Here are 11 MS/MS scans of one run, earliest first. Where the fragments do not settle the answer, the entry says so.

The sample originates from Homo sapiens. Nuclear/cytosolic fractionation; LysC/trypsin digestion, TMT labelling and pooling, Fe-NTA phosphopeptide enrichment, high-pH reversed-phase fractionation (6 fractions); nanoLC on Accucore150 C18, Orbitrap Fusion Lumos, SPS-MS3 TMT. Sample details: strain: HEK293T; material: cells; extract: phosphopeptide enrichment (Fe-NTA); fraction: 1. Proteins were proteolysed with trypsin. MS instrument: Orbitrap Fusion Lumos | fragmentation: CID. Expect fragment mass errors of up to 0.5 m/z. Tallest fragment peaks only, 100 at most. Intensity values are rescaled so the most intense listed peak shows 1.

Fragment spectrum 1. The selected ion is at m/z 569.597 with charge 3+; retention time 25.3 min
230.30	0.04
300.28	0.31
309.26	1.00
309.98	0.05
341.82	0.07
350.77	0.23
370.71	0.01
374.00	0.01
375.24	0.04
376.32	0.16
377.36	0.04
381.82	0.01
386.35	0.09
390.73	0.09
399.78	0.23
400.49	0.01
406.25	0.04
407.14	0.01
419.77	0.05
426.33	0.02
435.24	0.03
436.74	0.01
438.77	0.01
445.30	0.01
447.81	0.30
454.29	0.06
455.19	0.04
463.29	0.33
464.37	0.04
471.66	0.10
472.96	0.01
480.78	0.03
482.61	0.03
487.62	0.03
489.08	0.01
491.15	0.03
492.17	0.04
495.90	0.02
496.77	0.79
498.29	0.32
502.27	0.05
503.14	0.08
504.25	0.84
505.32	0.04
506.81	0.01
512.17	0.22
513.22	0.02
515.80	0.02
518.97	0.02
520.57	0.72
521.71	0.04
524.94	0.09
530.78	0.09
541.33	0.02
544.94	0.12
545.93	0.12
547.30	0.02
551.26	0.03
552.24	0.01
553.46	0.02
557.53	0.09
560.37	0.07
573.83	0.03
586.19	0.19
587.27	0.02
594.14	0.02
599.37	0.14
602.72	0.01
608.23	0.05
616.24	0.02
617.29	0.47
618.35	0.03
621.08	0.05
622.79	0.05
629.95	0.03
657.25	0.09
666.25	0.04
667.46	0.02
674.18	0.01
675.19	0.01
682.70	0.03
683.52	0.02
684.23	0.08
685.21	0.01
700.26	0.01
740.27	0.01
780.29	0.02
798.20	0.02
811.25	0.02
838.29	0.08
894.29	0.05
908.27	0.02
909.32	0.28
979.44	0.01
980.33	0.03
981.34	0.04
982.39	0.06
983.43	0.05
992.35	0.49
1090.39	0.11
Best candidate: [TMT6plex]-GSET[Phospho]PGAT[Phospho]PGSK[TMT6plex]
Reliability: 0.98
Residues the ladder does not order: G1-T4, P5-G6
Peak annotations:
309.26	y4 2+
350.77	y5-H3PO4 2+
376.32	y1
377.36	y1 isotope
386.35	y6-H3PO4 2+
399.78	y5 2+
406.25	b7-H3PO4 2+
419.77	b6 2+
435.24	y6 2+
463.29	y2
464.37	y2 isotope
496.77	b8-H3PO4 2+
502.27	y3-H2O
512.17	y8 2+
520.57	y3
521.71	y3 isotope
545.93	b8 2+
573.83	b10-H3PO4 2+
586.19	b4-H3PO4
587.27	b4-H3PO4 isotope
599.37	y4-H2O
617.29	y4
622.79	b10 2+
657.25	b11-H2O 2+
684.23	b4
685.21	b4 isotope
838.29	b6
909.32	b7
992.35	b8-H3PO4
1090.39	b8

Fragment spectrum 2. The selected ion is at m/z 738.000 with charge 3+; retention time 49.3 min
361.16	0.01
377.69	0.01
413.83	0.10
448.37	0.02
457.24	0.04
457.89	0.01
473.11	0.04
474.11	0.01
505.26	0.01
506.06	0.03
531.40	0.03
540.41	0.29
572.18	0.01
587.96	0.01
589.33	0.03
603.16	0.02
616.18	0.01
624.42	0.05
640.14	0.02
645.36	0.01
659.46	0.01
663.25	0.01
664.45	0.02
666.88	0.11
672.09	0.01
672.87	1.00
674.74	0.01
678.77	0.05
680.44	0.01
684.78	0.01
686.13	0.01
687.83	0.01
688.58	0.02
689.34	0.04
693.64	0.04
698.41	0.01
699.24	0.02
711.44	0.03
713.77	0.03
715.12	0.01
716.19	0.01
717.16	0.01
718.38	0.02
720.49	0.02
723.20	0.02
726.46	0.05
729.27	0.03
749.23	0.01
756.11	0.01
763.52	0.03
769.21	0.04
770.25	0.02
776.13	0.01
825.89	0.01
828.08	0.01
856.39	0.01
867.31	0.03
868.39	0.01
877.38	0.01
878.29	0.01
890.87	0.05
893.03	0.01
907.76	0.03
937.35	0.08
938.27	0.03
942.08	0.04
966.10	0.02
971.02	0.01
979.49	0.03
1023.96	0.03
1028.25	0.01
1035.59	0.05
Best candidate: [TMT6plex]-ERVPDSPS[Phospho]PAPS[Phospho]LEEGR
Reliability: 0.75
Competing matches: [TMT6plex]-ERVPDS[Phospho]PSPAPS[Phospho]LEEGR (confidence 0.20)
Too few site-determining ions to place the modification firmly.
Peak annotations (first sequence):
413.83	b5 2+
457.24	b6 2+
540.41	b8-H3PO4 2+
603.16	y5
624.42	b10-H3PO4 2+
672.87	b11-H3PO4 2+
711.44	b4
867.31	y7
868.39	y7 isotope
942.08	b15-H3PO4 2+
1035.59	y9

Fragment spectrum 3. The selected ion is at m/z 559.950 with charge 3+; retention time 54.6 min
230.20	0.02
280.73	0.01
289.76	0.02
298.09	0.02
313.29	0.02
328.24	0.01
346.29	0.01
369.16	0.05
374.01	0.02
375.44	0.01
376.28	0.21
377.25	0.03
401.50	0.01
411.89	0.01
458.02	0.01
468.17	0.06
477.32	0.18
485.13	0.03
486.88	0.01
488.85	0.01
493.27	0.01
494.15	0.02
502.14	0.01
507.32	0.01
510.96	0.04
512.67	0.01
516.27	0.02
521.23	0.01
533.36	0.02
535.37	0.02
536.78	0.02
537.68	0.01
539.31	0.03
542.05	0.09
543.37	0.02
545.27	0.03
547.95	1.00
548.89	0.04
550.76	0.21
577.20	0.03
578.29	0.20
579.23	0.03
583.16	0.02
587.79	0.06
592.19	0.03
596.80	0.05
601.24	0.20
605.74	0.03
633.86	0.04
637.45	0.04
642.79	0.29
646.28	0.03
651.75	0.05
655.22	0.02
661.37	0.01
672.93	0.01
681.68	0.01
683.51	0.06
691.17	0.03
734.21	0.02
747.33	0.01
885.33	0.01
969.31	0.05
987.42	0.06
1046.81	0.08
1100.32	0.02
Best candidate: [TMT6plex]-M[Oxidation]NS[Phospho]QNLSTTK[TMT6plex]
Reliability: 0.95
Residues the ladder does not order: M1-S3, Q4-S7
Peak annotations:
289.76	y3 2+
376.28	y1
477.32	y2
510.96	y7 2+
542.05	b7-H2O 2+
545.27	y8-H3PO4 2+
550.76	b7 2+
578.29	y3
579.23	y3 isotope
601.24	b8 2+
1100.32	b7

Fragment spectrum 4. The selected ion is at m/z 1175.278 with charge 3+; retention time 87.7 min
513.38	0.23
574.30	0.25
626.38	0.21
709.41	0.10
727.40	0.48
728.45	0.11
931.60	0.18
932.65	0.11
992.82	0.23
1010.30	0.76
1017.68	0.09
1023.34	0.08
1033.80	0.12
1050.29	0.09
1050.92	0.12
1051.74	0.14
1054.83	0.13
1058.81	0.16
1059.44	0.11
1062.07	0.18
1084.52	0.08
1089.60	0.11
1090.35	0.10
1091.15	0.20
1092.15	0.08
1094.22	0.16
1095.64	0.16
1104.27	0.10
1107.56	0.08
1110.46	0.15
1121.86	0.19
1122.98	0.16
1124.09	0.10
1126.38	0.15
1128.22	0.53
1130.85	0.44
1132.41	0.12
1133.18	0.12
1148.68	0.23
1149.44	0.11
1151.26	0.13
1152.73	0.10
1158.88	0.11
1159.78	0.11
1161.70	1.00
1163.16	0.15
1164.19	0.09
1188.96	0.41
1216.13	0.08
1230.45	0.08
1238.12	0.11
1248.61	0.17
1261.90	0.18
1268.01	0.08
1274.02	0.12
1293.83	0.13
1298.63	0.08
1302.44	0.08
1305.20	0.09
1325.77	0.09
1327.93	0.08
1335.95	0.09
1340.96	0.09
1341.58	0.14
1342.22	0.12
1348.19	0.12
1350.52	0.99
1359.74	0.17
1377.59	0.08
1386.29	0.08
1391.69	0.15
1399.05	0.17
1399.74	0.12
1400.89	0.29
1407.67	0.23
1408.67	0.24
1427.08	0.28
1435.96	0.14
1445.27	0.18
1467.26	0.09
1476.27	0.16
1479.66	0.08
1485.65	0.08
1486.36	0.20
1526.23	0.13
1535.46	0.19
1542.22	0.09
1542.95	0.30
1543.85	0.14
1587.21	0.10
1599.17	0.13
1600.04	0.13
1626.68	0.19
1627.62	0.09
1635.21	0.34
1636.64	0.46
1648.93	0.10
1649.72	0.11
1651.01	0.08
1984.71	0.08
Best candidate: [TMT6plex]-LLGLTPPEGGAGDRS[Phospho]EEEASSTEK[TMT6plex]PTK[TMT6plex]
Reliability: 0.60
Competing matches: [TMT6plex]-LLGLTPPEGGAGDRSEEEAS[Phospho]STEK[TMT6plex]PTK[TMT6plex] (confidence 0.25); [TMT6plex]-LLGLTPPEGGAGDRSEEEASS[Phospho]TEK[TMT6plex]PTK[TMT6plex] (confidence 0.10)
Too few site-determining ions to place the modification firmly.
Peak annotations (first sequence):
513.38	b3
574.30	y3
626.38	b4
709.41	b5-H2O
727.40	b5
728.45	b5 isotope
931.60	y4
932.65	y4 isotope
1010.30	b18-H3PO4 2+ or y14-H3PO4 2+
1059.44	b18 2+ or y14 2+
1089.60	b9-H2O or b20-H3PO4 2+
1107.56	b9
1161.70	y6
1188.96	y19-H3PO4 2+
1248.61	y7
1350.52	y21 2+
1399.05	y22 2+
1407.67	b13
1408.67	b13 isotope
1485.65	y25-H3PO4 2+
1542.22	y26-H3PO4 2+

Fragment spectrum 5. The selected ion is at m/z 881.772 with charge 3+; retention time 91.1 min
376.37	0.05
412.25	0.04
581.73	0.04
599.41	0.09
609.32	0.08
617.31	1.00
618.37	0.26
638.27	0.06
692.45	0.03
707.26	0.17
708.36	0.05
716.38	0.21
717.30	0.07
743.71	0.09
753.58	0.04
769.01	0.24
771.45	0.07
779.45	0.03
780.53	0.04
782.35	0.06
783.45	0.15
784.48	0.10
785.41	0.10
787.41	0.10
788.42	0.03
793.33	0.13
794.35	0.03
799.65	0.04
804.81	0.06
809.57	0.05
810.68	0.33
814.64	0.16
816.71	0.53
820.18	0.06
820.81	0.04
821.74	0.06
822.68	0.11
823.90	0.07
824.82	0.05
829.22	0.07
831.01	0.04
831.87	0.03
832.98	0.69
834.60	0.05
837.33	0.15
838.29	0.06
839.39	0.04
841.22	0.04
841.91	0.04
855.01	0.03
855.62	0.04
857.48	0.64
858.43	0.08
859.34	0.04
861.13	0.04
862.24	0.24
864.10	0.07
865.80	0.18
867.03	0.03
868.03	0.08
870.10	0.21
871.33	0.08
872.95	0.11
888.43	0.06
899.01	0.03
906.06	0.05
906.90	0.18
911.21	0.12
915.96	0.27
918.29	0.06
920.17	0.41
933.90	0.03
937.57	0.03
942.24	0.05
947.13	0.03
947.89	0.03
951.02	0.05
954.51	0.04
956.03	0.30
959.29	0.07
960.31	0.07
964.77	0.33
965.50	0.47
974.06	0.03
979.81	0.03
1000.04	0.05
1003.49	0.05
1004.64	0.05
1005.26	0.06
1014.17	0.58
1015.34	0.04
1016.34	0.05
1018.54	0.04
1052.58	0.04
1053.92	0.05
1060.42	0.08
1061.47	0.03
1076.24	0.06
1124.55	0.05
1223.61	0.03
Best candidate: [TMT6plex]-S[Phospho]IGAS[Phospho]PNPFSVHTATAVPSGK[TMT6plex]
Reliability: 0.99
Residues the ladder does not order: S1-A4, P6-N7, P8-H12, T13-T15, P18-G20
Peak annotations:
376.37	y1
412.25	b2-H3PO4
599.41	y10 2+ or y4-H2O
617.31	y4
618.37	y4 isotope
638.27	b4
707.26	b5-H3PO4
708.36	b5-H3PO4 isotope
716.38	y5
717.30	y5 isotope
783.45	b12-H2O 2+
787.41	y6
788.42	y6 isotope
814.64	y14 2+
911.21	y16-H2O 2+
920.17	y16 2+
964.77	b16 2+
1014.17	b17 2+
1016.34	b7
1060.42	y9
1061.47	y9 isotope

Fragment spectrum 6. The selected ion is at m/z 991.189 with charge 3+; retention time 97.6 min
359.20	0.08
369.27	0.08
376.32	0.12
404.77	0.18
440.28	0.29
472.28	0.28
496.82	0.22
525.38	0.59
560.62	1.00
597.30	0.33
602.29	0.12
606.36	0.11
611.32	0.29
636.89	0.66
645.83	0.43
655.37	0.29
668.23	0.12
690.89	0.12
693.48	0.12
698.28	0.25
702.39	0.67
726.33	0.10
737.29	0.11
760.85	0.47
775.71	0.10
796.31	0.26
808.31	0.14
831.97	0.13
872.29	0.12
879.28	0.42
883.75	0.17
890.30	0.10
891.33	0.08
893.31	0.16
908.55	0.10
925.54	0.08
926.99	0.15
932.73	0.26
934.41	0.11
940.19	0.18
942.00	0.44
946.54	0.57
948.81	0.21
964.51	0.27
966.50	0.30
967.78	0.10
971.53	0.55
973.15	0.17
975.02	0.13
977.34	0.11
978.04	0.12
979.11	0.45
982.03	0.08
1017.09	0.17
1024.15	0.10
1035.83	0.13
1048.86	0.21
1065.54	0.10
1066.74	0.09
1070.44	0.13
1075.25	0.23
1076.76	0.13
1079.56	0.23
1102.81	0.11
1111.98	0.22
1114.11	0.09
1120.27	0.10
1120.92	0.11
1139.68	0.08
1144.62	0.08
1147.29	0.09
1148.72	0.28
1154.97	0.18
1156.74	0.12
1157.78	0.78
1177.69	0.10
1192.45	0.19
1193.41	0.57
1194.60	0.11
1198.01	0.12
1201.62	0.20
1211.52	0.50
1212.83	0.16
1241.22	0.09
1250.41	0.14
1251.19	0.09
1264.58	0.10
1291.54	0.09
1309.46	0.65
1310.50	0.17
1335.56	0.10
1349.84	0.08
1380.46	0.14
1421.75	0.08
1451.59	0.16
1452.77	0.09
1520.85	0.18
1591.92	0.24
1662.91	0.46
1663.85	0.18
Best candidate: [TMT6plex]-ELPPAAAIGATSLVAAPHSSSSS[Phospho]PSK[TMT6plex]
Reliability: 0.75
Competing matches: [TMT6plex]-ELPPAAAIGATSLVAAPHSSSS[Phospho]SPSK[TMT6plex] (confidence 0.15); [TMT6plex]-ELPPAAAIGATSLVAAPHSSS[Phospho]SSPSK[TMT6plex] (confidence 0.05)
Too few site-determining ions to place the modification firmly.
Peak annotations (first sequence):
359.20	b1
369.27	b5 2+
376.32	y1
472.28	b2
525.38	b9 2+
560.62	y3
690.89	y11 2+
702.39	b13-H2O 2+
737.29	b5
760.85	b14 2+
775.71	y13 2+
808.31	b6
831.97	b16 2+
879.28	b7
890.30	y7-H3PO4
940.19	b18-H2O 2+
977.34	y8-H3PO4
1075.25	y8
1079.56	b21 2+
1157.78	b23-H3PO4 2+
1211.52	y10-H3PO4
1309.46	y10
1310.50	y10 isotope
1380.46	y11
1421.75	b13
1451.59	y12
1452.77	y12 isotope
1520.85	b14
1591.92	b15
1662.91	b16

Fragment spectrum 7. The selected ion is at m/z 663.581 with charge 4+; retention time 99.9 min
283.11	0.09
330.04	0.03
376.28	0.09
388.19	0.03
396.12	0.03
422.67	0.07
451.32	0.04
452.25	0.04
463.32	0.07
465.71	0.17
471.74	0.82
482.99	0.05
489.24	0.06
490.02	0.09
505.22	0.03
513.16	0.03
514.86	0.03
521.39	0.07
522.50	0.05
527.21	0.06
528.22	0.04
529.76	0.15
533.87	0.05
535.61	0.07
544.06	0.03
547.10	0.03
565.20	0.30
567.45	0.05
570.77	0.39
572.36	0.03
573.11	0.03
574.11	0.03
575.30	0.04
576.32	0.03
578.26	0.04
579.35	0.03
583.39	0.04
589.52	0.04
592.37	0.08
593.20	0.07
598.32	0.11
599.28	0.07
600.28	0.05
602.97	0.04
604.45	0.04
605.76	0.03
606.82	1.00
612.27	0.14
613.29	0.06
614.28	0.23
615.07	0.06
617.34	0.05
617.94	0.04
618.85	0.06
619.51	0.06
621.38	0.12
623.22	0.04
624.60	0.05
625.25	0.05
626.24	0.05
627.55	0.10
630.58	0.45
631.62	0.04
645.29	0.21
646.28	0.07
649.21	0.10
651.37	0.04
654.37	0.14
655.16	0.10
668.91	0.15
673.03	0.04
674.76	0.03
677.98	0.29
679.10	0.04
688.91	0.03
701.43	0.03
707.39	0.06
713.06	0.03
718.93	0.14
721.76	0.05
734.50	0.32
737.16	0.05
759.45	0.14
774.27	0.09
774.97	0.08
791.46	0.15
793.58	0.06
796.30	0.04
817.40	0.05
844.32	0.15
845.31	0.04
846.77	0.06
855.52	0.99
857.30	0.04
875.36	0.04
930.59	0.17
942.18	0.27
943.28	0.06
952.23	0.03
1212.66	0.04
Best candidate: [TMT6plex]-QGAIYHGLATLLNQPS[Phospho]PM[Oxidation]MQR
Reliability: 0.55
Competing matches: [TMT6plex]-QGAIYHGLATLLNQPS[Phospho]PMM[Oxidation]QR (confidence 0.40)
Too few site-determining ions to place the modification firmly.
Peak annotations (first sequence):
471.74	y7 2+
570.77	b9 2+
612.27	b10-H2O 2+
621.38	b10 2+
630.58	y16 3+
649.21	y10 2+
668.91	b11-H2O 2+
677.98	b11 2+
734.50	b12 2+
791.46	b13 2+
844.32	y7-H3PO4
855.52	b14 2+
942.18	y7
943.28	y7 isotope

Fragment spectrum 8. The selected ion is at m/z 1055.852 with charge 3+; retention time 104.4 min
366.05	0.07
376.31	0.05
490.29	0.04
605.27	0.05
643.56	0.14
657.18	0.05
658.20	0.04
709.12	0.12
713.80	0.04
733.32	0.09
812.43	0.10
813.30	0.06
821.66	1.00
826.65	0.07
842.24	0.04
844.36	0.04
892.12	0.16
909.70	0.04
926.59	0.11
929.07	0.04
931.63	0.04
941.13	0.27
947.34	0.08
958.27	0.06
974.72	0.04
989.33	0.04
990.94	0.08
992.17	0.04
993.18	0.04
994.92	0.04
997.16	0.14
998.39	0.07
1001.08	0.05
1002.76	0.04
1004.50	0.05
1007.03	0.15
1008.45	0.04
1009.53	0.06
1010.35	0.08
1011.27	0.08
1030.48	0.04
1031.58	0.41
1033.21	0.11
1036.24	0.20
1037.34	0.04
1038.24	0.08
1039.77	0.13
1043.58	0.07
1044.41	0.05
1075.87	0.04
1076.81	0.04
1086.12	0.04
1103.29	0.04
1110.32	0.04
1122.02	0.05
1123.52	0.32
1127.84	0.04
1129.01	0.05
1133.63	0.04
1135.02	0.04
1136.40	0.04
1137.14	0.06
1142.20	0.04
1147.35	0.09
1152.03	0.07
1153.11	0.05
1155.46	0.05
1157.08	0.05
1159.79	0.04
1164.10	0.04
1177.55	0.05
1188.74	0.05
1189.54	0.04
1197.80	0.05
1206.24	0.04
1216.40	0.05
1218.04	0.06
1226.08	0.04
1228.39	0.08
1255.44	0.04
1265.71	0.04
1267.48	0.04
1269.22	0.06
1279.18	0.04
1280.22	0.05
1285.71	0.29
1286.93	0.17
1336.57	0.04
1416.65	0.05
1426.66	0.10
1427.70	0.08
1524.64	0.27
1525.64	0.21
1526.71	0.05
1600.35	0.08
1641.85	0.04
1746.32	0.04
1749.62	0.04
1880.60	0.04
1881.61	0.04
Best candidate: [TMT6plex]-YTYGQSSMS[Phospho]PLPQMPIQTLQDNK[TMT6plex]
Reliability: 0.85
Competing matches: [TMT6plex]-YTYGQS[Phospho]SMSPLPQMPIQTLQDNK[TMT6plex] (confidence 0.10); [TMT6plex]-YTYGQSS[Phospho]MSPLPQMPIQTLQDNK[TMT6plex] (confidence 0.05)
Too few site-determining ions to place the modification firmly.
Residues the ladder does not order: Y1-T2, Y3-Q5, S6-M8, P10-L11, P12-Q13, I16-L19
Peak annotations (first sequence):
376.31	y1
490.29	y2
605.27	y3
643.56	y9 2+
709.12	y10 2+
713.80	b11-H3PO4 2+
733.32	y4
812.43	y12-H2O 2+
821.66	y12 2+
842.24	b5
892.12	b14-H3PO4 2+
926.59	y14 2+
941.13	b14 2+
997.16	b16-H3PO4 2+
1147.35	b8
1177.55	y19-H3PO4 2+
1188.74	y8
1189.54	y8 isotope
1206.24	y20-H3PO4 2+
1285.71	y9
1336.57	y21 2+
1416.65	y10
1426.66	b11-H3PO4
1427.70	b11-H3PO4 isotope
1524.64	b11
1525.64	b11 isotope
1641.85	y12
1749.62	b13

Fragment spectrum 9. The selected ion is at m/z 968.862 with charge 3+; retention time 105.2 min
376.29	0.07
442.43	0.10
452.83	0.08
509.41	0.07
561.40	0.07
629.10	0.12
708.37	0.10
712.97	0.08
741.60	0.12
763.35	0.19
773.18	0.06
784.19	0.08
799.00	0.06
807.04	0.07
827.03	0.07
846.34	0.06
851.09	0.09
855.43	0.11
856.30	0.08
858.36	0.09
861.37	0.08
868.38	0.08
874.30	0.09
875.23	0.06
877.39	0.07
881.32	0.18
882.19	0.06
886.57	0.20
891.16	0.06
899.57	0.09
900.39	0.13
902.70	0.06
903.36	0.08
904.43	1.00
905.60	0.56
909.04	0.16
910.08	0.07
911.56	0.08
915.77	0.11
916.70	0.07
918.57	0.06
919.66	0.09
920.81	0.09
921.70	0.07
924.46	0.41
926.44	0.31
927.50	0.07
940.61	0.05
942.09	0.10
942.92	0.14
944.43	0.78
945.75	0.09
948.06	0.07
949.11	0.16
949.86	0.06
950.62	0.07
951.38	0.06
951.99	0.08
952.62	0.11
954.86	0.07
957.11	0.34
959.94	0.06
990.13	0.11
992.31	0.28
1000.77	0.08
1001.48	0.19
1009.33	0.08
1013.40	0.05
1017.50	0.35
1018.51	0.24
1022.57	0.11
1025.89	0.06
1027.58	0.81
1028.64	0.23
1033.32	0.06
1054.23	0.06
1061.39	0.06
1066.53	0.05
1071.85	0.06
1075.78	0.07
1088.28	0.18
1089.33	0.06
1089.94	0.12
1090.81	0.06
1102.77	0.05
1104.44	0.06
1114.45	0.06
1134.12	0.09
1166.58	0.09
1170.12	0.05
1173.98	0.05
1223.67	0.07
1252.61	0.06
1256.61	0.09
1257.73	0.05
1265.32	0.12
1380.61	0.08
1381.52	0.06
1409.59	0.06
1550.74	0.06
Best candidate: [TMT6plex]-VLPSSAAATPQQTS[Phospho]PAALPVFNAK[TMT6plex]
Reliability: 0.95
Residues the ladder does not order: V1-A7, P10-Q11, P15-A16, P19-V20, N22-A23
Peak annotations:
376.29	y1
452.83	y6 2+
561.40	y3
708.37	y4
741.60	b13 2+
763.35	y12 2+
827.03	y13 2+
855.43	b7
904.43	y6
905.60	y6 isotope
909.04	b16 2+
926.44	b8
927.50	b8 isotope
944.43	b17 2+
951.99	b18-H3PO4 2+
990.13	y16 2+
1001.48	b18 2+
1017.50	y7
1018.51	y7 isotope
1027.58	b9
1028.64	b9 isotope
1089.94	b20-H2O 2+
1252.61	b11
1256.61	y10
1257.73	y10 isotope
1265.32	b23 2+
1380.61	b12
1381.52	b12 isotope
1550.74	b14-H3PO4

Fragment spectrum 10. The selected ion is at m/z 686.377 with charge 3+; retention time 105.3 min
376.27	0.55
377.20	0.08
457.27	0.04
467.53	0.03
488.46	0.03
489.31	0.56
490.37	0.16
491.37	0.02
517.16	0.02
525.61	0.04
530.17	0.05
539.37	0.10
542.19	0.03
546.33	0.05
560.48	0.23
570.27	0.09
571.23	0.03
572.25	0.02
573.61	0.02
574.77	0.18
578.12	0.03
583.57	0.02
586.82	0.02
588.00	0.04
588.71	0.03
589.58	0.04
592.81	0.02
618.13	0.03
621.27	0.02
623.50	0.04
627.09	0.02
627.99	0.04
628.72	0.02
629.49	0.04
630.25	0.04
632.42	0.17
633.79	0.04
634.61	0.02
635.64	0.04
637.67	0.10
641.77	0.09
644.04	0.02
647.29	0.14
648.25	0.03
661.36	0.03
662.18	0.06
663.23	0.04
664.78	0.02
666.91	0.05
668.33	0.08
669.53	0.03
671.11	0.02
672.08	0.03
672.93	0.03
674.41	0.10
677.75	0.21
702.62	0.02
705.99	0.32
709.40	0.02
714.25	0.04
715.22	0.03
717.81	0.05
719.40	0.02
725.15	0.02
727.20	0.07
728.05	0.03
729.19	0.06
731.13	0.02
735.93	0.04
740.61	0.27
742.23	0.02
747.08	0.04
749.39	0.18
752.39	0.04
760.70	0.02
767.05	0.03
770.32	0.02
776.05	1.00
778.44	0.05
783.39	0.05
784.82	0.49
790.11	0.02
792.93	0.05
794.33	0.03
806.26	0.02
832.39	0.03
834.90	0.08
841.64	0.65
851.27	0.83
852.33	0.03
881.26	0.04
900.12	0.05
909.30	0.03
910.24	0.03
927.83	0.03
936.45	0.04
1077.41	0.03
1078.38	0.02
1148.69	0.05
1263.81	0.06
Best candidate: [TMT6plex]-NIIGSS[Phospho]PVADFSAIK[TMT6plex]
Reliability: 0.98
Residues the ladder does not order: N1-I2, G4-V8
Peak annotations:
376.27	y1
377.20	y1 isotope
457.27	b2
489.31	y2
539.37	b8 2+
560.48	y3
570.27	b3
571.23	b3 isotope
574.77	b9 2+
632.42	b10 2+
647.29	y4
648.25	y4 isotope
705.99	b11 2+
740.61	b12-H2O 2+
749.39	b12 2+
776.05	b13-H2O 2+
783.39	b6-H3PO4
784.82	b13 2+
841.64	b14 2+
1148.69	b9

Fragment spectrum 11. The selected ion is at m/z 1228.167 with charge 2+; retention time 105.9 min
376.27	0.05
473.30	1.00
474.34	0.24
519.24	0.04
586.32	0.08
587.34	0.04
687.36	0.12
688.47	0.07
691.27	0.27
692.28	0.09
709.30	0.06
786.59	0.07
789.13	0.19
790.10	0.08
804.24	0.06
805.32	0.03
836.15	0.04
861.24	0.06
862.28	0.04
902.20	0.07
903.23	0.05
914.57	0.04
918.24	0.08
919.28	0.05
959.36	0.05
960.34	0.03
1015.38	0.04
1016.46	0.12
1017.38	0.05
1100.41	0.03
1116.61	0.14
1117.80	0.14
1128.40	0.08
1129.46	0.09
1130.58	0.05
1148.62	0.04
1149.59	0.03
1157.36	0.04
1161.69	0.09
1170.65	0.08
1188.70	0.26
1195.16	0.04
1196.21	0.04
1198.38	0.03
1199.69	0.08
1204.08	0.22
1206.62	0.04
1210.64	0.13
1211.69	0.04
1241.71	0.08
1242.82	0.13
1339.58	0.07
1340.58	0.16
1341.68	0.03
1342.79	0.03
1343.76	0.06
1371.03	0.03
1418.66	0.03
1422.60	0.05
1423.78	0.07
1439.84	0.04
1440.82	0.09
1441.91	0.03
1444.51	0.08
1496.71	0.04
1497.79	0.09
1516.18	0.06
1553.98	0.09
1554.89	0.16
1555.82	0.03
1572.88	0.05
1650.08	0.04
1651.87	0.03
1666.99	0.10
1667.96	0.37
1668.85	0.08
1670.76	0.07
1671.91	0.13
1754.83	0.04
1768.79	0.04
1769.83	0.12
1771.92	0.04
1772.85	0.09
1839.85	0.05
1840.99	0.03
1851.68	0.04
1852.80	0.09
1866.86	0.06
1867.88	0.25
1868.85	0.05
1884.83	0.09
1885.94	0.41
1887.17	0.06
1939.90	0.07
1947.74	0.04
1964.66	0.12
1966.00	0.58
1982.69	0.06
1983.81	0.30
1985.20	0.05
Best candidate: [TMT6plex]-GS[Phospho]YGDLGGPIITTQVTIPK[TMT6plex]
Reliability: 0.99
Residues the ladder does not order: G1-D5, P9-I11
Peak annotations:
376.27	y1
473.30	y2
474.34	y2 isotope
519.24	b3-H3PO4
586.32	y3
687.36	y4
688.47	y4 isotope
691.27	b5-H3PO4
692.28	b5-H3PO4 isotope
786.59	y5
789.13	b5
790.10	b5 isotope
804.24	b6-H3PO4
805.32	b6-H3PO4 isotope
861.24	b7-H3PO4
862.28	b7-H3PO4 isotope
902.20	b6
903.23	b6 isotope
914.57	y6
959.36	b7
960.34	b7 isotope
1015.38	b9-H3PO4
1016.46	b8
1017.38	b8 isotope
1116.61	y8
1128.40	b10-H3PO4
1241.71	b11-H3PO4
1339.58	b11
1422.60	b12-H2O
1439.84	y11
1553.98	y13
1651.87	b14-H2O
1666.99	y14
1670.76	b15-H3PO4
1768.79	b15
1771.92	b16-H3PO4
1852.80	b16-NH3
1966.00	b17-NH3